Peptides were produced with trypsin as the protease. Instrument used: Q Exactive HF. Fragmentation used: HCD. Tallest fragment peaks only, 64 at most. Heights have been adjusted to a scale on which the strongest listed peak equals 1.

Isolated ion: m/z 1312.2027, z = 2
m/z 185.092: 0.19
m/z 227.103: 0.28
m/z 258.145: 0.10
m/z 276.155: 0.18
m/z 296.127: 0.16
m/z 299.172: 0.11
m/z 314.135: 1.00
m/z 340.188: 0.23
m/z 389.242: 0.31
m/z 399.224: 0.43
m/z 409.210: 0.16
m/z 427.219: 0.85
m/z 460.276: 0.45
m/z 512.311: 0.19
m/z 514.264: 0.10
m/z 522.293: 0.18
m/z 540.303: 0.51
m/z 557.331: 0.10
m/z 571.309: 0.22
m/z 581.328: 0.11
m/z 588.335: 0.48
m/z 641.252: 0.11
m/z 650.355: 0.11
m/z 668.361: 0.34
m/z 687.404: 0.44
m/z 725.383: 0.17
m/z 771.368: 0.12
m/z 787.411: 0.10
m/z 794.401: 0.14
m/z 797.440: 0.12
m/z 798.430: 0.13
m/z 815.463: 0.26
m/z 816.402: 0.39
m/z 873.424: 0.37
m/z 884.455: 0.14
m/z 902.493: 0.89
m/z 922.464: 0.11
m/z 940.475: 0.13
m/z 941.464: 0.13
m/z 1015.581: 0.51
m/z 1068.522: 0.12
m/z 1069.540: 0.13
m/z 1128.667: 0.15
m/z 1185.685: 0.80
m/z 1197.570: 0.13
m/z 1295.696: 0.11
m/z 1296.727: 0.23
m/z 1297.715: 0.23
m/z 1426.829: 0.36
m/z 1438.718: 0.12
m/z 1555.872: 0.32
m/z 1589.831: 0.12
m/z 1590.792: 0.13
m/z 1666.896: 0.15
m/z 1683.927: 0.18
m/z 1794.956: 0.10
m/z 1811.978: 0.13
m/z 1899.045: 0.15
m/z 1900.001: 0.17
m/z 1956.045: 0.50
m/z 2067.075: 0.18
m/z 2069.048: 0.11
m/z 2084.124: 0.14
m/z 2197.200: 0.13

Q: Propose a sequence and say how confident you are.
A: SPEILQGSQQELQGLLSQVQALEK
Confidence: confident

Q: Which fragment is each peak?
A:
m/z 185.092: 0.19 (b2)
m/z 227.103: 0.28 (int(PE))
m/z 258.145: 0.10 (y2-H2O)
m/z 276.155: 0.18 (y2)
m/z 296.127: 0.16 (b3-H2O)
m/z 299.172: 0.11 (int(LQG))
m/z 314.135: 1.00 (b3)
m/z 340.188: 0.23 (int(PEI))
m/z 389.242: 0.31 (y3)
m/z 399.224: 0.43 (a4)
m/z 409.210: 0.16 (b4-H2O)
m/z 427.219: 0.85 (b4)
m/z 460.276: 0.45 (y4)
m/z 512.311: 0.19 (a5)
m/z 514.264: 0.10 (?)
m/z 522.293: 0.18 (b5-H2O)
m/z 540.303: 0.51 (b5)
m/z 557.331: 0.10 (?)
m/z 571.309: 0.22 (y5-NH3)
m/z 581.328: 0.11 (int(PEILQ))
m/z 588.335: 0.48 (y5)
m/z 641.252: 0.11 (?)
m/z 650.355: 0.11 (b6-H2O)
m/z 668.361: 0.34 (b6)
m/z 687.404: 0.44 (y6)
m/z 725.383: 0.17 (b7)
m/z 771.368: 0.12 (?)
m/z 787.411: 0.10 (?)
m/z 794.401: 0.14 (b8-H2O)
m/z 797.440: 0.12 (?)
m/z 798.430: 0.13 (y7-NH3)
m/z 815.463: 0.26 (y7)
m/z 816.402: 0.39 (?)
m/z 873.424: 0.37 (?)
m/z 884.455: 0.14 (?)
m/z 902.493: 0.89 (y8)
m/z 922.464: 0.11 (b9-H2O)
m/z 940.475: 0.13 (b9)
m/z 941.464: 0.13 (?)
m/z 1015.581: 0.51 (y9)
m/z 1068.522: 0.12 (?)
m/z 1069.540: 0.13 (?)
m/z 1128.667: 0.15 (y10)
m/z 1185.685: 0.80 (y11)
m/z 1197.570: 0.13 (b11)
m/z 1295.696: 0.11 (?)
m/z 1296.727: 0.23 (y12-NH3)
m/z 1297.715: 0.23 (?)
m/z 1426.829: 0.36 (y13)
m/z 1438.718: 0.12 (b13)
m/z 1555.872: 0.32 (y14)
m/z 1589.831: 0.12 (?)
m/z 1590.792: 0.13 (?)
m/z 1666.896: 0.15 (y15-NH3)
m/z 1683.927: 0.18 (y15)
m/z 1794.956: 0.10 (y16-NH3)
m/z 1811.978: 0.13 (y16)
m/z 1899.045: 0.15 (?)
m/z 1900.001: 0.17 (?)
m/z 1956.045: 0.50 (y18)
m/z 2067.075: 0.18 (y19-NH3)
m/z 2069.048: 0.11 (?)
m/z 2084.124: 0.14 (?)
m/z 2197.200: 0.13 (y20)

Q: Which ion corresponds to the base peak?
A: m/z: 314.135 | Ion: b3 | Description: the first 3 residues (SPE), charge 1+

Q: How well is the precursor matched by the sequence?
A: By calculation the m/z is 1312.2005, which means an error of +1.7 ppm.

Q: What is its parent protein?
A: Xin actin binding repeat containing 1 (XIRP1, A0A8D1GT57), residues 1479 to 1502.

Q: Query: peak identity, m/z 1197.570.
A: The peak at m/z 1197.570 is b11: the first 11 residues (SPEILQGSQQE), charge 1+.